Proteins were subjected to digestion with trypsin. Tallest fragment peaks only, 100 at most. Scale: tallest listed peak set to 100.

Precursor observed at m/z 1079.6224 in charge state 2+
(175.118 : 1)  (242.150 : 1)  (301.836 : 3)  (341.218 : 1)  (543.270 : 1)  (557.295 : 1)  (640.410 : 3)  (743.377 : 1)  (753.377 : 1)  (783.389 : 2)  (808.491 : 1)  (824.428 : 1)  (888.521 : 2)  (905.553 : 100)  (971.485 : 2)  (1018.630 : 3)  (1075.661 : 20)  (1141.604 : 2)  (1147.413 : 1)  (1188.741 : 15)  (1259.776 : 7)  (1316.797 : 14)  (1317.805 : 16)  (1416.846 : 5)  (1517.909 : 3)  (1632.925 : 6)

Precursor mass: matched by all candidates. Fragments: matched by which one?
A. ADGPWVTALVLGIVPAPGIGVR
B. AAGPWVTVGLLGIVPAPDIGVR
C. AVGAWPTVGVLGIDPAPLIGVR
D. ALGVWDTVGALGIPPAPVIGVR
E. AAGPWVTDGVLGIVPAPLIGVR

Candidate D: ALGVWDTVGALGIPPAPVIGVR.

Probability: 99%
Ions assigned:
* 175.12 = y1
* 242.15 = b3
* 341.22 = b4
* 640.41 = y6
* 743.38 = b7
* 808.49 = y8
* 824.43 = b8-18
* 888.52 = y9-17
* 905.55 = y9
* 1018.63 = y10
* 1075.66 = y11
* 1188.74 = y12
* 1259.78 = y13
* 1316.80 = y14
* 1317.81 = y14 M+1